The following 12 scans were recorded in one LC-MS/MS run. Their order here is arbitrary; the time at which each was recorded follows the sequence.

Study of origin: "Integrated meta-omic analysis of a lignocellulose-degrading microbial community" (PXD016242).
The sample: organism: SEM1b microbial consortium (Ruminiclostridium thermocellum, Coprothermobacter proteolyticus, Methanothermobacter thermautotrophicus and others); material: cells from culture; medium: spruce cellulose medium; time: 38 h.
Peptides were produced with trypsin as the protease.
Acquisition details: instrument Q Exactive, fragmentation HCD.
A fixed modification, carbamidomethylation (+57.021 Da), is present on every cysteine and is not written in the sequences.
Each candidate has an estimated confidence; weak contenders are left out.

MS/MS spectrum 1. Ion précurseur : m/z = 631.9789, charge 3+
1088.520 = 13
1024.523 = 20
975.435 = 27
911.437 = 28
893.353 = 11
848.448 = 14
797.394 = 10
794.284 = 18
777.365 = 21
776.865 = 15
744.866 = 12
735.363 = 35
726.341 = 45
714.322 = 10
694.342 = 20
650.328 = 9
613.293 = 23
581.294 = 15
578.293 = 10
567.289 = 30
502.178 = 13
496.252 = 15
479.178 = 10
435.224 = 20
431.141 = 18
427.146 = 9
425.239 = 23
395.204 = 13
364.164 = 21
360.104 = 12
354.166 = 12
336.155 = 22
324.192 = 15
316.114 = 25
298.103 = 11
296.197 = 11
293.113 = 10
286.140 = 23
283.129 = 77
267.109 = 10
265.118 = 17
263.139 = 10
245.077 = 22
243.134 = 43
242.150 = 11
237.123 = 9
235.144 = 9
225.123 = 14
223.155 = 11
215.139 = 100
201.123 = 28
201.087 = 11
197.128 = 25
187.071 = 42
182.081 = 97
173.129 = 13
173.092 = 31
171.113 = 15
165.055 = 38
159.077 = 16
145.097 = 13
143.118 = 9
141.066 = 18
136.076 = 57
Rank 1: ELVTPEHINFM[+15.9949]ATYGR
Certainty: secure
Not ruled out: nothing close
Peak identities:
136.08: imm Y
215.14: a2
225.12: b2-H2O
243.13: b2
324.19: b3-H2O
336.16: ATY internal
364.16: PEH internal
395.20: y3
425.24: b4-H2O
496.25: y4
567.29: y5
581.29: y10-CH4SO^2
613.29: y10^2
650.33: y6-CH4SO
694.34: y12-CH4SO^2
714.32: y6
726.34: y12^2
744.87: y13-CH4SO^2
776.87: y13^2
777.37: y13^2 isotope
797.39: y7-CH4SO
911.44: y8-CH4SO
975.44: y8
1024.52: y9-CH4SO
1088.52: y9
Retention time: 29.6 min

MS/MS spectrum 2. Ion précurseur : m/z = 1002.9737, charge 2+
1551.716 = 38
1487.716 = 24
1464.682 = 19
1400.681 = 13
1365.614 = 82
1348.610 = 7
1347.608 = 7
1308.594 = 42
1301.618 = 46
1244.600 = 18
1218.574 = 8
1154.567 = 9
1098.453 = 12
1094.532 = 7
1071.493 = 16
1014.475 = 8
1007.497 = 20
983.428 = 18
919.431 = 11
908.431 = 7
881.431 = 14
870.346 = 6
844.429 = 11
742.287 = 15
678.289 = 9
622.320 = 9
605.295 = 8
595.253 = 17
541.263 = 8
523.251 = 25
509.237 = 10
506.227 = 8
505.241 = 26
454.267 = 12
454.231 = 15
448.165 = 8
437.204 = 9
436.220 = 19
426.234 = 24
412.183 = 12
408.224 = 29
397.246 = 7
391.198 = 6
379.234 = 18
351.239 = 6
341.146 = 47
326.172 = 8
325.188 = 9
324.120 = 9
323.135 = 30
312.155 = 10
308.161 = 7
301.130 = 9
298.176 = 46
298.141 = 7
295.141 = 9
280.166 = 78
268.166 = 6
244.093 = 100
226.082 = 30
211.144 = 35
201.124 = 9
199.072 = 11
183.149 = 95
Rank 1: ENPISVGPLDLQM[+15.9949]HYFE
Certainty: secure
Not ruled out: nothing close
Peak identities:
183.15: PI-CO internal
201.12: IS internal
211.14: PI internal
226.08: b2-H2O
244.09: b2
268.17: GPL internal
280.17: PIS-H2O internal
298.18: PIS internal
301.13: HY internal
323.14: b3-H2O
324.12: b3-NH3
325.19: NPI internal
326.17: PLD internal
341.15: b3
397.25: PISV internal
426.23: a4
436.22: b4-H2O
437.20: b4-NH3
448.17: M[+15.9949]HY internal
454.23: b4
454.27: PISVG internal
523.25: b5-H2O
541.26: b5
595.25: y4
622.32: b6-H2O
678.29: y5-CH4SO
742.29: y5
870.35: y6
881.43: y15^2
919.43: y7-CH4SO
983.43: y7
1098.45: y8
1244.60: y10-CH4SO
1301.62: y11-CH4SO
1308.59: y10
1347.61: y11-H2O
1348.61: y11-H2O isotope
1365.61: y11
1400.68: y12-CH4SO
1464.68: y12
1487.72: y13-CH4SO
1551.72: y13
Retention time: 49.1 min

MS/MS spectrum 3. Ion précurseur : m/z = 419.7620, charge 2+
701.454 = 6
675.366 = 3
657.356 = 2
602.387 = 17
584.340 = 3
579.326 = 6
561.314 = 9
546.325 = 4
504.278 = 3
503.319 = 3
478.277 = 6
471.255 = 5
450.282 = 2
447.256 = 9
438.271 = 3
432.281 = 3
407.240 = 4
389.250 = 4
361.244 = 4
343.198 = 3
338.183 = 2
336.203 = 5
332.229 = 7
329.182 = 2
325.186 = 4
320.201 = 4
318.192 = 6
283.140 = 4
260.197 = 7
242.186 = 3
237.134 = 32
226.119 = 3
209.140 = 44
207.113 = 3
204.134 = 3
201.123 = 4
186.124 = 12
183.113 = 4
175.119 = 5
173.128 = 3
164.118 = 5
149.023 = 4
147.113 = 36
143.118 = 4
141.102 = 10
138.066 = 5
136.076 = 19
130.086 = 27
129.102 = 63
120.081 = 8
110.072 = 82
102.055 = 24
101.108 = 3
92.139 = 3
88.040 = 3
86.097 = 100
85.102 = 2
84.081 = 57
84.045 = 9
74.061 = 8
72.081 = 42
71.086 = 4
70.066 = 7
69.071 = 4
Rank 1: HVVAATLK
Certainty: secure
Not ruled out: nothing close
Peak identities:
72.08: imm V
74.06: imm T
84.08: imm K-NH3
86.10: imm L/I
101.11: imm K
110.07: imm H
129.10: y1-H2O
130.09: y1-NH3
147.11: y1
209.14: a2
237.13: b2
242.19: y2-H2O
260.20: y2
318.19: b3-H2O
336.20: b3
343.20: VAAT internal
361.24: y3
407.24: b4
432.28: y4
450.28: a5
478.28: b5
503.32: y5
561.31: b6-H2O
579.33: b6
602.39: y6
701.45: y7
Retention time: 12.9 min

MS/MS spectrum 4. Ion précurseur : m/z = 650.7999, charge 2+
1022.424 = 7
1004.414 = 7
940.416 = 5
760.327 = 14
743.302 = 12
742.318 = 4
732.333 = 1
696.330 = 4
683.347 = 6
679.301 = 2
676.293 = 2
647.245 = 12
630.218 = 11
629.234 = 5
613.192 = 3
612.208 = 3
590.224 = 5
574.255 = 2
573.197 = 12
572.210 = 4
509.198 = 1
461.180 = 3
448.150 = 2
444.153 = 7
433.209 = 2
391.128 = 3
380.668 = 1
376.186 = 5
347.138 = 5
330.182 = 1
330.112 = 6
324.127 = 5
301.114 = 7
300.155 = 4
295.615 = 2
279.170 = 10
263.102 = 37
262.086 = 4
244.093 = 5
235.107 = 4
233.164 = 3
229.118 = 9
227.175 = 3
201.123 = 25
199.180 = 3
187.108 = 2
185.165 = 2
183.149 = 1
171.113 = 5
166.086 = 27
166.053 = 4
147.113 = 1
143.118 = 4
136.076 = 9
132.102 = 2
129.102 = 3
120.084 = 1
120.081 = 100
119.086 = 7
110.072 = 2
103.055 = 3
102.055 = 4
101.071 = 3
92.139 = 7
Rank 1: QAM[+15.9949]NEGLFDIF
Certainty: secure
Not ruled out: nothing close
Peak identities:
101.07: a1
102.06: imm E
120.08: imm F
143.12: GL-CO internal
166.09: y1
171.11: GL internal
201.12: DI-CO internal
229.12: DI internal
235.11: FD-CO internal
244.09: NE internal
262.09: M[+15.9949]N internal
263.10: FD internal
279.17: y2
300.16: EGL internal
301.11: NEG internal
330.11: b3-NH3
347.14: b3
376.19: y3-H2O
391.13: M[+15.9949]NE internal
433.21: GLFD internal
444.15: b4-NH3
448.15: M[+15.9949]NEG internal
461.18: b4
572.21: b5-H2O
573.20: b5-NH3
590.22: b5
629.23: b6-H2O
630.22: b6-NH3
647.25: b6
696.33: b7-CH4SO
732.33: a7
742.32: b7-H2O
743.30: b7-NH3
760.33: b7
1004.41: b9-H2O
1022.42: b9
Retention time: 63.2 min

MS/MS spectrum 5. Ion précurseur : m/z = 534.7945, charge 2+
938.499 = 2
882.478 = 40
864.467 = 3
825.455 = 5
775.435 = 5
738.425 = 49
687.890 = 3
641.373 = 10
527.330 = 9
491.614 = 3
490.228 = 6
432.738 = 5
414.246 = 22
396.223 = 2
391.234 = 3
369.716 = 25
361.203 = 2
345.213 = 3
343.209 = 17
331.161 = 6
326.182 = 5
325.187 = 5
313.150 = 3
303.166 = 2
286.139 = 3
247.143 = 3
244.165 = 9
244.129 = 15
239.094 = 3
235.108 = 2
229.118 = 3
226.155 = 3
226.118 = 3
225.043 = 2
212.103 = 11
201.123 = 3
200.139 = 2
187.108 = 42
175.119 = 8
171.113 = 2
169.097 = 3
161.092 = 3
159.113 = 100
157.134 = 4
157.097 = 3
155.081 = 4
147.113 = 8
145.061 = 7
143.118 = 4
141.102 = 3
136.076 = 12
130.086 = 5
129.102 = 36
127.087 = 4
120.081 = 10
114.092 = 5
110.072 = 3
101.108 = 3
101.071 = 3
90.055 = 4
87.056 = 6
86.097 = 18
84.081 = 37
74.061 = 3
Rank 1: SVGSPNIAPAR
Certainty: secure
Not ruled out: nothing close
Peak identities:
86.10: imm L/I
87.06: imm N
129.10: VG-CO internal
145.06: GS internal
157.10: VG internal
159.11: a2
169.10: b2-H2O
175.12: y1
187.11: b2
212.10: PN internal
226.12: b3-H2O
244.13: b3
303.17: a4
313.15: b4-H2O
325.19: PNI internal
326.18: y3-NH3
331.16: b4
343.21: y3
361.20: y7-NH3^2
369.72: y7^2
396.22: PNIA internal
414.25: y4
432.74: y9-H2O^2
527.33: y5
641.37: y6
738.43: y7
825.46: y8
864.47: y9-H2O
882.48: y9
Retention time: 15.0 min

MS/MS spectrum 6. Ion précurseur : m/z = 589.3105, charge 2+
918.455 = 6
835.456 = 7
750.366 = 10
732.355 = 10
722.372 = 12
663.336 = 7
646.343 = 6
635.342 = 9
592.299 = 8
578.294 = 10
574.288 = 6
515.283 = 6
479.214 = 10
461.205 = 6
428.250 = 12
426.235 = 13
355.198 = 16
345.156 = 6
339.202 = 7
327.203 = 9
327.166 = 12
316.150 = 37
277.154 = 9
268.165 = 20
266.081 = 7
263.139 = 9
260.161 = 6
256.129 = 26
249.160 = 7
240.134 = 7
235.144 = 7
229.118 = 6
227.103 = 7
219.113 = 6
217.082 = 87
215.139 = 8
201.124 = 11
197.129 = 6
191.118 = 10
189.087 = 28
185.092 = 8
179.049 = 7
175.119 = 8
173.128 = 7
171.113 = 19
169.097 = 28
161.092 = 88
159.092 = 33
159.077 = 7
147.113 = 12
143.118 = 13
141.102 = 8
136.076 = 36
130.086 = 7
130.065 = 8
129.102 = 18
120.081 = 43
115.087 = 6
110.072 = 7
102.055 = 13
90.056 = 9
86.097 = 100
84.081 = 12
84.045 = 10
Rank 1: SEVYLASPAVAA
Certainty: secure
Not ruled out: nothing close
Peak identities:
84.05: imm E-H2O
86.10: imm L/I
90.06: y1
102.06: imm E
136.08: imm Y
141.10: PA-CO internal
143.12: AV-CO internal
159.08: AS internal
161.09: y2
169.10: PA internal
171.11: AV internal
185.09: SP internal
189.09: a2
201.12: EV-CO internal
217.08: b2
229.12: EV internal
235.14: VY-CO internal
249.16: YL-CO internal
256.13: ASP internal
260.16: y3
263.14: VY internal
268.17: PAV internal
277.15: YL internal
316.15: b3
327.17: ASPA internal
339.20: PAVA internal
355.20: SPAV internal
428.25: y5
461.21: b4-H2O
479.21: b4
515.28: y6
574.29: b5-H2O
592.30: b5
635.34: a6
663.34: b6
722.37: a7
732.36: b7-H2O
750.37: b7
918.46: b9
Retention time: 36.2 min

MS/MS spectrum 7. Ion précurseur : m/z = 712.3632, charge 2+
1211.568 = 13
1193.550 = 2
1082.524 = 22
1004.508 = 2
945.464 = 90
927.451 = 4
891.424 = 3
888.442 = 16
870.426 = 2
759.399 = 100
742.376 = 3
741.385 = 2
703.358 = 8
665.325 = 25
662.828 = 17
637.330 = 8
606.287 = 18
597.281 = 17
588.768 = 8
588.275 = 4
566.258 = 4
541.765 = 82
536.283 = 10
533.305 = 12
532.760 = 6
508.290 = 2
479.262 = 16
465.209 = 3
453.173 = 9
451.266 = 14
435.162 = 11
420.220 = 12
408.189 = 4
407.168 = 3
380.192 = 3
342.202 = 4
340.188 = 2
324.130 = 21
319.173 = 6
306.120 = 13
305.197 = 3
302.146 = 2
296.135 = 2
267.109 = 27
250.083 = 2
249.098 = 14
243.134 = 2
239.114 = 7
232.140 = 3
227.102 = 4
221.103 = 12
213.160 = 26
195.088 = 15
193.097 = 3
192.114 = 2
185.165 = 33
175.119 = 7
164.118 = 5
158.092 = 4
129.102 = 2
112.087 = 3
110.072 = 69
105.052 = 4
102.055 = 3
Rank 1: VLEHGEPEITSGR
Certainty: secure
Not ruled out: nothing close
Peak identities:
102.06: imm E
110.07: imm H
112.09: imm R-NH3
158.09: y1-NH3
175.12: y1
185.17: a2
195.09: HG internal
213.16: b2
227.10: EP internal
232.14: y2
239.11: EH-CO internal
243.13: LE internal
249.10: EH-H2O internal
267.11: EH internal
302.15: y3-NH3
306.12: EHG-H2O internal
319.17: y3
324.13: EHG internal
340.19: PEI internal
342.20: b3
380.19: LEH internal
420.22: y4
451.27: a4
453.17: EHGE internal
479.26: b4
508.29: a5
532.76: y10-H2O^2
533.31: y5
536.28: b5
541.77: y10^2
597.28: y11-H2O^2
606.29: y11^2
637.33: a6
662.83: y12^2
665.33: b6
703.36: precursor-H2O^2
741.39: y7-H2O
742.38: y7-NH3
759.40: y7
870.43: y8-H2O
888.44: y8
891.42: b8
927.45: y9-H2O
945.46: y9
1004.51: b9
1082.52: y10
1193.55: y11-H2O
1211.57: y11
Retention time: 14.1 min

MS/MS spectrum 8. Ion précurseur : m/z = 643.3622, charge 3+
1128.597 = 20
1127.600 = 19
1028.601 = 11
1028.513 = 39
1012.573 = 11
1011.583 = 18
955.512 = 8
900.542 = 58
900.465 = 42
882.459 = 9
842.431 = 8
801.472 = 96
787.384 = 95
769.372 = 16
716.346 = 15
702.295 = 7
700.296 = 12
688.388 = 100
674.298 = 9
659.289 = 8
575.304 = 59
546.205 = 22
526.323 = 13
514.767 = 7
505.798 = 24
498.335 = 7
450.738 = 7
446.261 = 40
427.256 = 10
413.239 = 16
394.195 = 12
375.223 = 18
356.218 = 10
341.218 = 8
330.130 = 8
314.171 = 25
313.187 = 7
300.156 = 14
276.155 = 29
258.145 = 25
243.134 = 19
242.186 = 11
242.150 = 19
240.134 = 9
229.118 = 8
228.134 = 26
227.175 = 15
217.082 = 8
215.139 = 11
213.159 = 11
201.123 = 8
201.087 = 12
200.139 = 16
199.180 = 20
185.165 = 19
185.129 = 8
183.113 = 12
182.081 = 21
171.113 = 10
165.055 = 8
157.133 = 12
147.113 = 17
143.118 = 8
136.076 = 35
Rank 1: LKTDEEAIQVILEAVEK
Certainty: secure
Not ruled out: nothing close
Peak identities:
143.12: AV-CO internal
147.11: y1
157.13: AI-CO internal
171.11: AV internal
185.13: AI internal
185.17: VI-CO internal
199.18: IL-CO internal
200.14: QV-CO internal
201.09: EA internal
201.12: VE-CO internal
213.16: VI internal
215.14: LE-CO internal
217.08: TD internal
227.18: IL internal
228.13: QV internal
229.12: VE internal
242.15: IQ internal
242.19: b2
243.13: LE internal
258.15: y2-H2O
276.16: y2
300.16: EAV internal
313.19: AIQ internal
314.17: EAI internal
330.13: EEA internal
341.22: IQV internal
356.22: ILE internal
375.22: y3
394.20: b7^2
413.24: LEAV internal
427.26: ILEA internal
446.26: y4
450.74: b8^2
505.80: y9-H2O^2
514.77: b9^2
575.30: y5
688.39: y6
716.35: b6
769.37: b7-H2O
787.38: b7
801.47: y7
882.46: b8-H2O
900.47: b8
900.54: y8
1028.60: y9
1127.60: b10
1128.60: b10 isotope
Retention time: 52.8 min

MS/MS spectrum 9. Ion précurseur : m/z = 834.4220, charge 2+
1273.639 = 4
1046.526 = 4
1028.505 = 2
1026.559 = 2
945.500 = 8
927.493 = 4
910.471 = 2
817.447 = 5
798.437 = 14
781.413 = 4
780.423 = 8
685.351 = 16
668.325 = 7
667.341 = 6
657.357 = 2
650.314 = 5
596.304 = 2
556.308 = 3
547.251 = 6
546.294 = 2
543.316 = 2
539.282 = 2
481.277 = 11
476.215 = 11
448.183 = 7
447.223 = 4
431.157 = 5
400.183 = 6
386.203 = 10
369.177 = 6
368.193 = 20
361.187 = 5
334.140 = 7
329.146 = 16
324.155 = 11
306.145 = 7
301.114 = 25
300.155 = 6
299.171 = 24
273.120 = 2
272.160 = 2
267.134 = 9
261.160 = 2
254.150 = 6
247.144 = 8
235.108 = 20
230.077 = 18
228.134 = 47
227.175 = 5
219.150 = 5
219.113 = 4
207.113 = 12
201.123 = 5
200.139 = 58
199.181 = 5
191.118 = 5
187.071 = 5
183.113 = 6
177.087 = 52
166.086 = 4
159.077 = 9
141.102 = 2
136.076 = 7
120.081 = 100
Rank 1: NIASLGEIFVNDAFSA
Certainty: secure
Not ruled out: nothing close
Peak identities:
120.08: imm F
159.08: y2-H2O
177.09: y2
183.11: SL-H2O internal
187.07: GE internal
191.12: AF-CO internal
200.14: a2
201.12: SL internal
207.11: FS-CO internal
219.11: AF internal
219.15: FV-CO internal
228.13: b2
230.08: ND internal
235.11: FS internal
247.14: FV internal
254.15: IAS-H2O internal
261.16: IF internal
272.16: IAS internal
299.17: b3
300.16: LGE internal
301.11: NDA internal
306.15: y3-H2O
324.16: y3
329.15: VND internal
334.14: DAF internal
361.19: FVN internal
368.19: b4-H2O
369.18: b4-NH3
386.20: b4
400.18: VNDA internal
447.22: GEIF internal
448.18: NDAF internal
476.22: FVND internal
481.28: b5-H2O
539.28: b6-NH3
556.31: b6
657.36: a7
667.34: b7-H2O
668.33: b7-NH3
685.35: b7
780.42: b8-H2O
781.41: b8-NH3
798.44: b8
927.49: b9-H2O
945.50: b9
1026.56: b10-H2O
1273.64: b12
Retention time: 70.5 min

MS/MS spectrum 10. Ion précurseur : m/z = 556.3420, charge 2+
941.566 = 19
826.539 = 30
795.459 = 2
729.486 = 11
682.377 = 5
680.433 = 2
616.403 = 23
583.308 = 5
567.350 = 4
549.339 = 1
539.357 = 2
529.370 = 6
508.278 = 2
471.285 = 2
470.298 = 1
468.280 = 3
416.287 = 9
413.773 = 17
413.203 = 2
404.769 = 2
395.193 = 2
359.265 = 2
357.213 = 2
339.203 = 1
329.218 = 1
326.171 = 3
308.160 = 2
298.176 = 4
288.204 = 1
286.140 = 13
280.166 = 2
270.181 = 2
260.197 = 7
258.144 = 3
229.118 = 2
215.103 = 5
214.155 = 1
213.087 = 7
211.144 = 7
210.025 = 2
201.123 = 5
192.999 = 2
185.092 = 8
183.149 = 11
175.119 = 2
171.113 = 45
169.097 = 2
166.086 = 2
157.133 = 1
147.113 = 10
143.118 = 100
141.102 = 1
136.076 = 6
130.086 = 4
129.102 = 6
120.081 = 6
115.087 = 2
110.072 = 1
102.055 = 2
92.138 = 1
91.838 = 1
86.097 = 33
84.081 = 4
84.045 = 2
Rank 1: AVDPLSLGVLK
Certainty: secure
Not ruled out: nothing close
Peak identities:
84.08: imm K-NH3
86.10: imm L/I
129.10: y1-H2O
130.09: y1-NH3
143.12: a2
147.11: y1
171.11: b2
183.15: PL-CO internal
185.09: DP-CO internal
201.12: LS internal
211.14: PL internal
213.09: DP internal
215.10: VD internal
258.14: a3
260.20: y2
270.18: LGV internal
280.17: PLS-H2O internal
286.14: b3
298.18: PLS internal
326.17: DPL internal
357.21: SLGV internal
359.27: y3
404.77: y8-H2O^2
413.20: DPLS internal
413.77: y8^2
416.29: y4
468.28: PLSLG internal
471.29: y9^2
529.37: y5
567.35: PLSLGV internal
583.31: b6
616.40: y6
729.49: y7
826.54: y8
941.57: y9
Retention time: 40.1 min

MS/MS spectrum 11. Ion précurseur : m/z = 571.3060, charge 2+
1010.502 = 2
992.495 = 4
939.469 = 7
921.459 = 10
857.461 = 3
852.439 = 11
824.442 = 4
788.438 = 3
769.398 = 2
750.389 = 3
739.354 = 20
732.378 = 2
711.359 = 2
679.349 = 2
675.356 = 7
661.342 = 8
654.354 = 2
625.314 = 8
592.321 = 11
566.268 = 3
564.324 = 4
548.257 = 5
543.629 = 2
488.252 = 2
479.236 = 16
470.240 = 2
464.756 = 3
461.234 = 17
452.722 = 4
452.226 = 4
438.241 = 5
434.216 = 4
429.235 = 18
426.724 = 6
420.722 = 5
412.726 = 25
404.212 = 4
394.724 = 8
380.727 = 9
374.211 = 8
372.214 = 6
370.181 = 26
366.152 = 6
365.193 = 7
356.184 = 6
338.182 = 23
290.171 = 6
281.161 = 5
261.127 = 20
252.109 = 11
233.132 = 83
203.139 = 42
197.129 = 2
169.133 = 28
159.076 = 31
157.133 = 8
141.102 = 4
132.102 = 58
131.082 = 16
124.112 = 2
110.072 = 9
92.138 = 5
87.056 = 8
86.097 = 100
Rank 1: M[+15.9949]IINHNISAL
Certainty: secure
Not ruled out: nothing close
Peak identities:
86.10: imm L/I
87.06: imm N
110.07: imm H
131.08: SA-CO internal
132.10: y1
159.08: SA internal
197.13: b2-CH4SO
203.14: y2
233.13: a2
252.11: NH internal
261.13: b2
290.17: y3
365.19: INH internal
366.15: NHN internal
370.18: b6^2
374.21: b3
426.72: b7^2
452.23: HNIS internal
461.23: b8-H2O^2
470.24: b8^2
479.24: INHN internal
488.25: b4
625.31: b5
654.35: y6
675.36: b6-CH4SO
711.36: a6
739.35: b6
750.39: y7-H2O
788.44: b7-CH4SO
824.44: a7
852.44: b7
921.46: b8-H2O
939.47: b8
992.50: b9-H2O
1010.50: b9
Retention time: 23.4 min

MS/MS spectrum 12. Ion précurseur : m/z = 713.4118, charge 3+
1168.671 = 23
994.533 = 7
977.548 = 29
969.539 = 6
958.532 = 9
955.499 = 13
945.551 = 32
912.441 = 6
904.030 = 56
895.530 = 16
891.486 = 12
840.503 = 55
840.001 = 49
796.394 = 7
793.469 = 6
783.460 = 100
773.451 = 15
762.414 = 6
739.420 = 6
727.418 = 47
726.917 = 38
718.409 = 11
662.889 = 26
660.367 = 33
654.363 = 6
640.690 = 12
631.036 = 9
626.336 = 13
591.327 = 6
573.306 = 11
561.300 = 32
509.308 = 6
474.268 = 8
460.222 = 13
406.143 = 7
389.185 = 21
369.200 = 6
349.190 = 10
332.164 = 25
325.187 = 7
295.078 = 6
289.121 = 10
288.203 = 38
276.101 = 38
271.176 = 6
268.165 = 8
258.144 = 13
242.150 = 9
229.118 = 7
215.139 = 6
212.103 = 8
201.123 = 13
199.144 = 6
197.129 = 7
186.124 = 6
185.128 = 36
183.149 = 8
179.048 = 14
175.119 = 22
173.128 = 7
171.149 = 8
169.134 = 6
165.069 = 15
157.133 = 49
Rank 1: AIM[+15.9949]QLLQRPLGQIVSGEIR
Certainty: secure
Not ruled out: nothing close
Peak identities:
157.13: a2
175.12: y1
185.13: b2
242.15: QL internal
268.17: b3-CH4SO
271.18: y2-NH3
276.10: M[+15.9949]Q internal
288.20: y2
332.16: b3
389.19: IM[+15.9949]Q internal
460.22: b4
474.27: y4
509.31: b5-CH4SO
561.30: y5
573.31: b5
660.37: y6
662.89: y12^2
718.41: y13-NH3^2
726.92: y13^2
727.42: y13^2 isotope
773.45: y7
783.46: y14^2
840.00: y15^2
840.50: y15^2 isotope
904.03: y16^2
945.55: y17-CH4SO^2
958.53: y9
977.55: y17^2
1168.67: y11
Retention time: 39.9 min